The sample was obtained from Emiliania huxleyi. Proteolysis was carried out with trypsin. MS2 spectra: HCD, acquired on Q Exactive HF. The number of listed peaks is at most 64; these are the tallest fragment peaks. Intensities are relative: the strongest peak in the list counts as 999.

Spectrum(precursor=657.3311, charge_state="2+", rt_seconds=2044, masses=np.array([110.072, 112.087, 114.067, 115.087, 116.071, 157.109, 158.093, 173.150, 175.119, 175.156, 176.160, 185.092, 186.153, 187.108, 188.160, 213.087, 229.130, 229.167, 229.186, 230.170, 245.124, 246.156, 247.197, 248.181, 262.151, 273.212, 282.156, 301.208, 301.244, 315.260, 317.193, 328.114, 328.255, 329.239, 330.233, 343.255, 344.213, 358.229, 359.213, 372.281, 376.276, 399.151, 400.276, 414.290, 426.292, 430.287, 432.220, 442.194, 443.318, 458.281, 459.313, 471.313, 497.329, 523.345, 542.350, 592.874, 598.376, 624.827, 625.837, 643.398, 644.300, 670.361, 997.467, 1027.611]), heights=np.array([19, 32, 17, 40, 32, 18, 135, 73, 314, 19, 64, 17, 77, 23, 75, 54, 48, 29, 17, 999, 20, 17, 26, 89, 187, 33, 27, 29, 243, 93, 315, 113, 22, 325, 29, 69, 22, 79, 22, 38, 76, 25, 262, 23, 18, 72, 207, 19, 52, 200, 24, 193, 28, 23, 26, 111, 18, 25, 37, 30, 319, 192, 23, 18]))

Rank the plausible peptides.
(tmt)-VEPDPDDAAR (prob. 0.99)

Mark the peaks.
ion	m/z
intact tag	230.170
b1	329.239
y6	644.300
y3	317.193
y1	175.119
a1	301.244
y4	432.220
b2	458.281
b4	670.361
y1-NH3	158.093
int. DPD	328.114
a2	430.287
int. PD	213.087
y2-NH3	229.130
R-NH3 immonium	112.087
int. PDDA	399.151
b7	997.467
y1-H2O	157.109
int. PD-CO	185.092
y2	246.156

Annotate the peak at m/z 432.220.
The peak at m/z 432.220 comes from y4, that is, the last 4 residues (DAAR), charge 1+.

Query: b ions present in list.
b1, b2, b4 and b7.

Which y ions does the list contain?
y1, y2, y3, y4 and y6.